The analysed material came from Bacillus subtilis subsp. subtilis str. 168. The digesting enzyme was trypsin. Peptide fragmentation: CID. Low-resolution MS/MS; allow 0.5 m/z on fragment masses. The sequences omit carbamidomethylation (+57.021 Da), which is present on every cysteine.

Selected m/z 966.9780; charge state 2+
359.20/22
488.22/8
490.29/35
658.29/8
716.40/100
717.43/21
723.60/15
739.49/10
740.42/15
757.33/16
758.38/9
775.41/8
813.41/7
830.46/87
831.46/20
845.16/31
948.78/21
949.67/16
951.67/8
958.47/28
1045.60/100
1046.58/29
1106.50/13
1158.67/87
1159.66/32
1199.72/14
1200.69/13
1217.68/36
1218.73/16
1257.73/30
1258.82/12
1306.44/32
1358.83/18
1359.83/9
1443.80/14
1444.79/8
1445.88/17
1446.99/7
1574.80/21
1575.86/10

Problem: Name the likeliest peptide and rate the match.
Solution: MINESTVLSKNPEMPSR
Assignment confidence: 99%

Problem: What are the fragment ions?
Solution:
  359.20 b3 or y3
  488.22 b4
  490.29 y4
  658.29 b6-H2O
  716.40 y6
  717.43 y6 M+1
  723.60 y13++
  757.33 b7-H2O
  775.41 b7
  813.41 y7-NH3
  830.46 y7
  831.46 y7 M+1
  845.16 y15++
  1045.60 y9
  1046.58 y9 M+1
  1158.67 y10
  1159.66 y10 M+1
  1199.72 b11-H2O
  1217.68 b11
  1218.73 b11 M+1
  1257.73 y11
  1258.82 y11 M+1
  1358.83 y12
  1359.83 y12 M+1
  1443.80 b13
  1444.79 b13 M+1
  1445.88 y13
  1446.99 y13 M+1
  1574.80 y14 or b14